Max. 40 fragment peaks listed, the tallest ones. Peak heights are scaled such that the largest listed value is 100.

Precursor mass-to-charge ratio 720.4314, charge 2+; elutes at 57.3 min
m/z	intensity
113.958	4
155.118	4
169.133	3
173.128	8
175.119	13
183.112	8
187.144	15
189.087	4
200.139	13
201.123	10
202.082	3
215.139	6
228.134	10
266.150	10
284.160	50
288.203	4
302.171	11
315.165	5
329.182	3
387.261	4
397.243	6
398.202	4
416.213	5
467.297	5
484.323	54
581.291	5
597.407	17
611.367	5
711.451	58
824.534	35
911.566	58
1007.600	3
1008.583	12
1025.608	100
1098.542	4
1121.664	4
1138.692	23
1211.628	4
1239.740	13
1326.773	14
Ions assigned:
ion	m/z
y(1)	175.119
y(2)	288.203
y(4)	484.323
y(5)	597.407
y(6)	711.451
y(7)	824.534
y(8)	911.566
y(9)	1025.608
y(10)	1138.692
y(11)	1239.740
y(12)	1326.773
b(2)	201.123
b(3)	302.171
y(4)-NH3	467.297
y(9)-H2O	1007.600
y(9)-NH3	1008.583
y(10)-NH3	1121.664
y(11)-H2O++	611.367
b(2)-H2O	183.112
b(3)-H2O	284.160
b(4)-H2O	397.243
a(2)	173.128
internal TL-CO	187.144
internal ST	189.087
internal LN-CO	200.139
internal NS	202.082
internal TL	215.139
internal LN	228.134
internal LNS	315.165
internal TLN	329.182
internal STLN	416.213
Top hit: ISTLNSLNLPVLR (confidence 99%)
Molecular formula: C64H114N18O19
Calculated mass: 1438.8508 Da
Precursor mass error: -1.7 ppm
Backbone bonds with an ion: 11 of 12
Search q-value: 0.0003
Measured neutral mass: 1438.848 Da
Residues whose order the peaks leave open: P10-V11

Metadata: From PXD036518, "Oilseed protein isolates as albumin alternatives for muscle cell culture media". Recorded for this sample: organism: Brassica napus; material: rapeseed protein isolate; extract: alkaline extraction, acid precipitation, soluble at pH 7.2, ultrafiltration 3 kDa. The peptides come from proteins digested with trypsin. Instrument: Orbitrap Exploris 480; fragmentation: HCD.